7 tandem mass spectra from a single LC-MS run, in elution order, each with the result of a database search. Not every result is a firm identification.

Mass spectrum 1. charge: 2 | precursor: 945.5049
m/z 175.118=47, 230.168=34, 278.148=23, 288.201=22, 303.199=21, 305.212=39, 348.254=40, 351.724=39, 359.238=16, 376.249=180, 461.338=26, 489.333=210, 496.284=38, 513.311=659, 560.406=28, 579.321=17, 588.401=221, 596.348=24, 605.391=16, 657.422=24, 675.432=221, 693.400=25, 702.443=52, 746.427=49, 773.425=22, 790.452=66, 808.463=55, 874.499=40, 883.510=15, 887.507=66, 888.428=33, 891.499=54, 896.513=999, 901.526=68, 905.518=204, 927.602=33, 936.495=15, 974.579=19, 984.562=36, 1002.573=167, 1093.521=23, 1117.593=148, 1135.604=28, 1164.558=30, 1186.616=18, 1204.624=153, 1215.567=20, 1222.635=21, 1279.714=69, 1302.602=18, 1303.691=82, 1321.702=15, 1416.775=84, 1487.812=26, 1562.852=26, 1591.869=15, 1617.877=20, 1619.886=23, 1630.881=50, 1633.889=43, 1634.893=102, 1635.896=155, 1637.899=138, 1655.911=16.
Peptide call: [TMTpro]-ALVSPETPPT[Phospho]PGALR (0.99)
Monoisotopic mass: 1888.9984 Da
Precursor mass error: -1.7 ppm
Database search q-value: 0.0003
Precursor neutral mass: 1888.995 Da
Fragment assignments:
m/z 175.118=47 y(1), 230.168=34 ?, 278.148=23 ?, 288.201=22 y(2), 303.199=21 ?, 305.212=39 intact tag, 348.254=40 a(1), 351.724=39 ?, 359.238=16 y(3), 376.249=180 b(1), 461.338=26 a(2), 489.333=210 b(2), 496.284=38 y(5)-NH3, 513.311=659 y(5), 560.406=28 a(3), 579.321=17 ?, 588.401=221 b(3), 596.348=24 y(6)-H3PO4, 605.391=16 ?, 657.422=24 b(4)-H2O, 675.432=221 b(4), 693.400=25 y(7)-H3PO4, 702.443=52 ?, 746.427=49 ?, 773.425=22 ?, 790.452=66 y(8)-H3PO4, 808.463=55 ?, 874.499=40 ?, 883.510=15 b(6)-H2O, 887.507=66 ?, 888.428=33 y(8), 891.499=54 y(9)-H3PO4, 896.513=999 prec-H3PO4 2+, 901.526=68 b(6), 905.518=204 ?, 927.602=33 ?, 936.495=15 prec-H2O 2+, 974.579=19 a(7), 984.562=36 b(7)-H2O, 1002.573=167 b(7), 1093.521=23 ?, 1117.593=148 y(11)-H3PO4, 1135.604=28 ?, 1164.558=30 ?, 1186.616=18 ?, 1204.624=153 y(12)-H3PO4, 1215.567=20 y(11), 1222.635=21 ?, 1279.714=69 b(10)-H3PO4, 1302.602=18 y(12), 1303.691=82 y(13)-H3PO4, 1321.702=15 ?, 1416.775=84 y(14)-H3PO4, 1487.812=26 ?, 1562.852=26 ?, 1591.869=15 ?, 1617.877=20 ?, 1619.886=23 ?, 1630.881=50 ?, 1633.889=43 ?, 1634.893=102 ?, 1635.896=155 ?, 1637.899=138 ?, 1655.911=16 ?.

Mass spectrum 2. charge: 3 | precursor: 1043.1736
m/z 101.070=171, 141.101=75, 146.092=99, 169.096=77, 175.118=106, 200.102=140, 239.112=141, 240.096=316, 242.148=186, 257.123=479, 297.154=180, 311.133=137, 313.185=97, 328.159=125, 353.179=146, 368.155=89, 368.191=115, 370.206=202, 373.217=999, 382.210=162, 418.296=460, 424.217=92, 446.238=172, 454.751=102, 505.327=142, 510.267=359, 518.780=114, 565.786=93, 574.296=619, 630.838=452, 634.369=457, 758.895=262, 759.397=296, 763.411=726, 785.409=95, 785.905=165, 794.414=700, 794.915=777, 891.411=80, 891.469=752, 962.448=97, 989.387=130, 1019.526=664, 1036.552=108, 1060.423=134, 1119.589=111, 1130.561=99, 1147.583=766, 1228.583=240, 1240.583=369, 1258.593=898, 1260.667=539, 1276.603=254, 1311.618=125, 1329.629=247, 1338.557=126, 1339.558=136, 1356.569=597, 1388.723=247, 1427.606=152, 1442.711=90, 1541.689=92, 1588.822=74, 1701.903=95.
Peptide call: [TMTpro]-ISEEQQQLQQALAPAQASSSSST[Phospho]PTR (0.40) or [TMTpro]-ISEEQQQLQQALAPAQASSS[Phospho]SSTPTR (0.15) or [TMTpro]-ISEEQQQLQQALAPAQASSSSS[Phospho]TPTR (0.15) or [TMTpro]-ISEEQQQLQQALAPAQASSSS[Phospho]STPTR (0.10) or something else (0.20)
The doubt is over which residue is modified.
Precursor neutral mass: 3126.499 Da
Fragment assignments (first sequence):
m/z 101.070=171 immonium Q, 141.101=75 int. AP-CO, 146.092=99 ?, 169.096=77 int. AP, 175.118=106 y(1), 200.102=140 int. QA, 239.112=141 ?, 240.096=316 ?, 242.148=186 int. QL, 257.123=479 int. QQ, 297.154=180 int. PAQ, 311.133=137 ?, 313.185=97 int. QAL, 328.159=125 int. QQA, 353.179=146 ?, 368.155=89 ?, 368.191=115 int. APAQ, 370.206=202 int. QQL, 373.217=999 y(3), 382.210=162 ?, 418.296=460 b(1), 424.217=92 ?, 446.238=172 ?, 454.751=102 ?, 505.327=142 b(2), 510.267=359 ?, 518.780=114 ?, 565.786=93 ?, 574.296=619 ?, 630.838=452 ?, 634.369=457 b(3), 758.895=262 ?, 759.397=296 ?, 763.411=726 b(4), 785.409=95 ?, 785.905=165 ?, 794.414=700 ?, 794.915=777 ?, 891.411=80 y(9)-H3PO4, 891.469=752 b(5), 962.448=97 y(10)-H3PO4, 989.387=130 y(9), 1019.526=664 b(6), 1036.552=108 ?, 1060.423=134 y(10), 1119.589=111 a(7), 1130.561=99 b(7)-NH3, 1147.583=766 b(7), 1228.583=240 ?, 1240.583=369 ?, 1258.593=898 y(13)-H3PO4, 1260.667=539 b(8), 1276.603=254 ?, 1311.618=125 ?, 1329.629=247 y(14)-H3PO4, 1338.557=126 y(13)-H2O, 1339.558=136 y(13)-H2O iso1, 1356.569=597 y(13), 1388.723=247 b(9), 1427.606=152 y(14), 1442.711=90 y(15)-H3PO4, 1541.689=92 ?, 1588.822=74 ?, 1701.903=95 ?.

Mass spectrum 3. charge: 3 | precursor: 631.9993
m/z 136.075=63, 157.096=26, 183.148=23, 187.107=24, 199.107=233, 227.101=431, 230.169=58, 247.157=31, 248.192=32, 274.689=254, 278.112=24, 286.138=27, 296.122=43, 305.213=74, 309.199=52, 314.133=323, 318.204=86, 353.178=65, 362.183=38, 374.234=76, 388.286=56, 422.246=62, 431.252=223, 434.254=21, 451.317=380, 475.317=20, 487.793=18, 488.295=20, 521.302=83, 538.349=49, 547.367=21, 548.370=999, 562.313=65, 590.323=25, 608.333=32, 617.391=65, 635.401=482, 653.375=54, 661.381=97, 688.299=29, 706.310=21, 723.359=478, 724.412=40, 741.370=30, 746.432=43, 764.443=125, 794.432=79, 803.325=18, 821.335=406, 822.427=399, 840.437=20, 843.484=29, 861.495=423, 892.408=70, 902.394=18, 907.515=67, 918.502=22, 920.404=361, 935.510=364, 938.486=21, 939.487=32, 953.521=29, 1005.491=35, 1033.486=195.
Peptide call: [TMTpro]-S[Phospho]FSDVLPESPK[TMTpro] (0.95)
Monoisotopic mass: 1892.9782 Da
Precursor mass error: -1.1 ppm
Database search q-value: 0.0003
Precursor neutral mass: 1892.976 Da
Fragment assignments:
m/z 136.075=63 ?, 157.096=26 ?, 183.148=23 ?, 187.107=24 ?, 199.107=233 int. PE-CO, 227.101=431 int. PE, 230.169=58 ?, 247.157=31 ?, 248.192=32 ?, 274.689=254 y(2) 2+, 278.112=24 ?, 286.138=27 ?, 296.122=43 int. PES-H2O, 305.213=74 intact tag, 309.199=52 y(3)-H2O 2+, 314.133=323 int. PES, 318.204=86 y(3) 2+, 353.178=65 ?, 362.183=38 ?, 374.234=76 ?, 388.286=56 ?, 422.246=62 y(5)-H2O 2+, 431.252=223 y(5) 2+, 434.254=21 ?, 451.317=380 y(1), 475.317=20 ?, 487.793=18 y(6) 2+, 488.295=20 y(6) 2+ iso1, 521.302=83 b(2)-H3PO4, 538.349=49 ?, 547.367=21 ?, 548.370=999 y(2), 562.313=65 ?, 590.323=25 ?, 608.333=32 b(3)-H3PO4, 617.391=65 y(3)-H2O, 635.401=482 y(3), 653.375=54 ?, 661.381=97 ?, 688.299=29 b(3)-H2O, 706.310=21 b(3), 723.359=478 b(4)-H3PO4, 724.412=40 ?, 741.370=30 ?, 746.432=43 y(4)-H2O, 764.443=125 y(4), 794.432=79 ?, 803.325=18 b(4)-H2O, 821.335=406 b(4), 822.427=399 b(5)-H3PO4, 840.437=20 ?, 843.484=29 y(5)-H2O, 861.495=423 y(5), 892.408=70 a(5), 902.394=18 b(5)-H2O, 907.515=67 ?, 918.502=22 ?, 920.404=361 b(5), 935.510=364 b(6)-H3PO4, 938.486=21 ?, 939.487=32 ?, 953.521=29 ?, 1005.491=35 a(6), 1033.486=195 b(6).

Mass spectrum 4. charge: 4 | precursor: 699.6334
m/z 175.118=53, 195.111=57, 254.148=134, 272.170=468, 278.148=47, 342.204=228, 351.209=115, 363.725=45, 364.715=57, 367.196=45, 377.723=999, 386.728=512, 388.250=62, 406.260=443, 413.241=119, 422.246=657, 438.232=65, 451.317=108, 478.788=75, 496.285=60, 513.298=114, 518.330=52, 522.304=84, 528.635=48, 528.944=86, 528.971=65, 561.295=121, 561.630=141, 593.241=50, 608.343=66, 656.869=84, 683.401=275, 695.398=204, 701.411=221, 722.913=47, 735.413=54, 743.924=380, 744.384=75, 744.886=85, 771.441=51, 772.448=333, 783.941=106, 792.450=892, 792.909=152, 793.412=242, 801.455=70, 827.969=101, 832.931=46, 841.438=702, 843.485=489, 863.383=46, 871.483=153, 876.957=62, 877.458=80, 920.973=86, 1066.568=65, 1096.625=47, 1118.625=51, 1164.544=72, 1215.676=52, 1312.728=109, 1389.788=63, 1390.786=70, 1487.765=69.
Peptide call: [TMTpro]-TPPTAALSAPPPLISTLGGRPGS[Phospho]PR (0.95)
Monoisotopic mass: 2794.5067 Da
Precursor mass error: -0.8 ppm
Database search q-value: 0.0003
Precursor neutral mass: 2794.504 Da
Fragment assignments:
m/z 175.118=53 y(1), 195.111=57 int. PP, 254.148=134 ?, 272.170=468 y(2), 278.148=47 ?, 342.204=228 ?, 351.209=115 ?, 363.725=45 ?, 364.715=57 ?, 367.196=45 int. PPTA, 377.723=999 ?, 386.728=512 ?, 388.250=62 ?, 406.260=443 b(1), 413.241=119 ?, 422.246=657 ?, 438.232=65 int. PPTAA, 451.317=108 ?, 478.788=75 ?, 496.285=60 ?, 513.298=114 ?, 518.330=52 int. PPPLI, 522.304=84 ?, 528.635=48 ?, 528.944=86 y(15) 3+, 528.971=65 ?, 561.295=121 y(16) 3+, 561.630=141 y(16) 3+ iso1, 593.241=50 y(5), 608.343=66 ?, 656.869=84 ?, 683.401=275 b(4)-H2O, 695.398=204 y(14)-H3PO4 2+, 701.411=221 b(4), 722.913=47 ?, 735.413=54 ?, 743.924=380 y(15)-H3PO4 2+, 744.384=75 y(14) 2+, 744.886=85 y(14) 2+ iso1, 771.441=51 ?, 772.448=333 b(5), 783.941=106 ?, 792.450=892 y(16)-H3PO4 2+, 792.909=152 y(15) 2+, 793.412=242 y(15) 2+ iso1, 801.455=70 ?, 827.969=101 y(17)-H3PO4 2+, 832.931=46 y(16)-NH3 2+, 841.438=702 y(16) 2+, 843.485=489 b(6), 863.383=46 y(8), 871.483=153 y(18)-H3PO4 2+, 876.957=62 y(17) 2+, 877.458=80 y(17) 2+ iso1, 920.973=86 ?, 1066.568=65 y(11)-H3PO4, 1096.625=47 b(9)-H2O, 1118.625=51 ?, 1164.544=72 y(11), 1215.676=52 ?, 1312.728=109 ?, 1389.788=63 y(14)-H3PO4, 1390.786=70 y(14)-H3PO4 iso1, 1487.765=69 y(14).

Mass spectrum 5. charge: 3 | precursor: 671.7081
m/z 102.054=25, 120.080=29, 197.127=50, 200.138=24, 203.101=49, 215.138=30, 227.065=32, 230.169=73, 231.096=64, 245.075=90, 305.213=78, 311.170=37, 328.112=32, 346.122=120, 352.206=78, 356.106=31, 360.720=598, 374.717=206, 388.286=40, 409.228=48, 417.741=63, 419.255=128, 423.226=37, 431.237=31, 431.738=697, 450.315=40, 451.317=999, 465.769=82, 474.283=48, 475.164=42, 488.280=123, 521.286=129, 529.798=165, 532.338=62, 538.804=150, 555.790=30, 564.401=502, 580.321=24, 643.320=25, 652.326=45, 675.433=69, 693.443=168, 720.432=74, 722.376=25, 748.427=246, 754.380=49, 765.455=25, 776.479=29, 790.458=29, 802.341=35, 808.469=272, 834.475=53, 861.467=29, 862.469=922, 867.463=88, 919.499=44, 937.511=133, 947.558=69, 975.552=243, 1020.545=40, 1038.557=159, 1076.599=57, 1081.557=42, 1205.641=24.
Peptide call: [TMTpro]-NLS[Dehydrated]FNITEDELK[TMTpro] (0.90)
Monoisotopic mass: 2012.1076 Da
Precursor mass error: -2.5 ppm
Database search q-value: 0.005
Precursor neutral mass: 2012.102 Da
Fragment assignments:
m/z 102.054=25 immonium E, 120.080=29 immonium F, 197.127=50 int. IT-H2O, 200.138=24 ?, 203.101=49 int. TE-CO, 215.138=30 int. IT, 227.065=32 int. ED-H2O, 230.169=73 ?, 231.096=64 int. TE, 245.075=90 int. ED, 305.213=78 intact tag, 311.170=37 ?, 328.112=32 int. TED-H2O, 346.122=120 int. TED, 352.206=78 ?, 356.106=31 ?, 360.720=598 ?, 374.717=206 ?, 388.286=40 ?, 409.228=48 ?, 417.741=63 ?, 419.255=128 b(1), 423.226=37 ?, 431.237=31 ?, 431.738=697 ?, 450.315=40 ?, 451.317=999 y(1), 465.769=82 ?, 474.283=48 ?, 475.164=42 int. TEDE, 488.280=123 ?, 521.286=129 ?, 529.798=165 ?, 532.338=62 b(2), 538.804=150 ?, 555.790=30 ?, 564.401=502 y(2), 580.321=24 ?, 643.320=25 ?, 652.326=45 ?, 675.433=69 y(3)-H2O, 693.443=168 y(3), 720.432=74 a(4), 722.376=25 ?, 748.427=246 b(4), 754.380=49 ?, 765.455=25 ?, 776.479=29 ?, 790.458=29 y(4)-H2O, 802.341=35 ?, 808.469=272 y(4), 834.475=53 a(5), 861.467=29 ?, 862.469=922 b(5), 867.463=88 ?, 919.499=44 y(5)-H2O, 937.511=133 y(5), 947.558=69 a(6), 975.552=243 b(6), 1020.545=40 y(6)-H2O, 1038.557=159 y(6), 1076.599=57 b(7), 1081.557=42 ?, 1205.641=24 b(8).

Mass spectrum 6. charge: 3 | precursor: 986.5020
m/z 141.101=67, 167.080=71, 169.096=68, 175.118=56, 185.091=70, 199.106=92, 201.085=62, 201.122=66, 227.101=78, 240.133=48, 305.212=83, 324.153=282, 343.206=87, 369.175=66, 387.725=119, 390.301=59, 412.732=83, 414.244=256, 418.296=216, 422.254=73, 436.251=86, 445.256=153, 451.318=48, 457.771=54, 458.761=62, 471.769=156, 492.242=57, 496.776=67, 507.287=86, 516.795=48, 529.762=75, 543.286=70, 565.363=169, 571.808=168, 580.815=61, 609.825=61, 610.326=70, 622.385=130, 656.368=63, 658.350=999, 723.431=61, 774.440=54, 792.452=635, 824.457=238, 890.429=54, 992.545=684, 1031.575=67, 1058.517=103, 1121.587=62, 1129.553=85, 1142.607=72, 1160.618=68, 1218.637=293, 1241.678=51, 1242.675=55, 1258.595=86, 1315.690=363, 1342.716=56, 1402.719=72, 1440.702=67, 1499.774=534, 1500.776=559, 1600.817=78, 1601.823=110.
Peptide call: [TMTpro]-LFGTS[Phospho]PAAEVTPSPPEPAPALEAPAR (0.98)
Monoisotopic mass: 2956.4908 Da
Precursor mass error: -2.2 ppm
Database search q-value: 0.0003
Precursor neutral mass: 2956.484 Da
Fragment assignments:
m/z 141.101=67 int. PA-CO, 167.080=71 int. PS-H2O, 169.096=68 int. PA, 175.118=56 y(1), 185.091=70 int. PS, 199.106=92 int. TP, 201.085=62 int. AE, 201.122=66 int. VT, 227.101=78 int. PE, 240.133=48 int. PAA, 305.212=83 intact tag, 324.153=282 int. PPE, 343.206=87 y(3), 369.175=66 int. PAAE, 387.725=119 ?, 390.301=59 a(1), 412.732=83 y(8) 2+, 414.244=256 y(4), 418.296=216 b(1), 422.254=73 ?, 436.251=86 ?, 445.256=153 ?, 451.318=48 ?, 457.771=54 ?, 458.761=62 ?, 471.769=156 ?, 492.242=57 int. PPEPA, 496.776=67 y(10) 2+, 507.287=86 ?, 516.795=48 ?, 529.762=75 ?, 543.286=70 y(5), 565.363=169 b(2), 571.808=168 ?, 580.815=61 ?, 609.825=61 y(12) 2+, 610.326=70 y(12) 2+ iso1, 622.385=130 b(3), 656.368=63 y(6), 658.350=999 y(13) 2+, 723.431=61 b(4), 774.440=54 ?, 792.452=635 b(5)-H3PO4, 824.457=238 y(8), 890.429=54 b(5), 992.545=684 y(10), 1031.575=67 b(8)-H3PO4, 1058.517=103 b(7), 1121.587=62 y(11), 1129.553=85 b(8), 1142.607=72 ?, 1160.618=68 b(9)-H3PO4, 1218.637=293 y(12), 1241.678=51 ?, 1242.675=55 ?, 1258.595=86 b(9), 1315.690=363 y(13), 1342.716=56 ?, 1402.719=72 y(14), 1440.702=67 b(11)-H2O, 1499.774=534 y(15), 1500.776=559 y(15) iso1, 1600.817=78 y(16), 1601.823=110 y(16) iso1.

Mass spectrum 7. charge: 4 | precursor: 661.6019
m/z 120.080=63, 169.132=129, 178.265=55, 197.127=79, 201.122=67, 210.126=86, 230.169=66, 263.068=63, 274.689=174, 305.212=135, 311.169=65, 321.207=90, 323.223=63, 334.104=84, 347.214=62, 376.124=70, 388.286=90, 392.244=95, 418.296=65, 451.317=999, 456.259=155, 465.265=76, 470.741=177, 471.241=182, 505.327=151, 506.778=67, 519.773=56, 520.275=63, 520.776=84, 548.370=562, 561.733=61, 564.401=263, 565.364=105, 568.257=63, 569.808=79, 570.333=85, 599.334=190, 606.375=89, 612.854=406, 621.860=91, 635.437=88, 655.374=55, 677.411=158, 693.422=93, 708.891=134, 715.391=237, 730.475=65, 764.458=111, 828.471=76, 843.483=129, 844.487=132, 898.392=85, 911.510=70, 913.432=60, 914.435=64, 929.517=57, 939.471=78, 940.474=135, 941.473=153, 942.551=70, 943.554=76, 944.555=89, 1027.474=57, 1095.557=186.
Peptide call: [TMTpro]-SPPEITVTPPT[Phospho]PTLLS[Phospho]PK[TMTpro] (0.50) or [TMTpro]-SPPEITVTPPTPT[Phospho]LLS[Phospho]PK[TMTpro] (0.20) or [TMTpro]-SPPEITVT[Phospho]PPTPTLLS[Phospho]PK[TMTpro] (0.10) or something else (0.20)
The doubt is over which residue is modified.
Precursor neutral mass: 2642.378 Da
Fragment assignments (first sequence):
m/z 120.080=63 ?, 169.132=129 ?, 178.265=55 ?, 197.127=79 ?, 201.122=67 ?, 210.126=86 ?, 230.169=66 ?, 263.068=63 ?, 274.689=174 y(2) 2+, 305.212=135 intact tag, 311.169=65 ?, 321.207=90 ?, 323.223=63 ?, 334.104=84 ?, 347.214=62 ?, 376.124=70 int. PPT[Phospho], 388.286=90 ?, 392.244=95 b(1), 418.296=65 ?, 451.317=999 y(1), 456.259=155 ?, 465.265=76 ?, 470.741=177 ?, 471.241=182 ?, 505.327=151 ?, 506.778=67 ?, 519.773=56 ?, 520.275=63 ?, 520.776=84 ?, 548.370=562 y(2), 561.733=61 ?, 564.401=263 ?, 565.364=105 ?, 568.257=63 ?, 569.808=79 ?, 570.333=85 ?, 599.334=190 ?, 606.375=89 ?, 612.854=406 ?, 621.860=91 ?, 635.437=88 ?, 655.374=55 ?, 677.411=158 ?, 693.422=93 ?, 708.891=134 y(10)-H3PO4 2+, 715.391=237 b(4), 730.475=65 y(4)-H3PO4, 764.458=111 ?, 828.471=76 b(5), 843.483=129 ?, 844.487=132 ?, 898.392=85 ?, 911.510=70 b(6)-H2O, 913.432=60 ?, 914.435=64 ?, 929.517=57 b(6), 939.471=78 ?, 940.474=135 ?, 941.473=153 ?, 942.551=70 ?, 943.554=76 ?, 944.555=89 ?, 1027.474=57 ?, 1095.557=186 ?.

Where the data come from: Phosphoproteomics runs (pSer/pThr/pTyr) of TMT-labelled multiplexed samples, acquired in several TMT batches, each fractionated before LC-MS. The sample: fraction: 1. The proteins were cleaved with trypsin. The fragments were produced by HCD.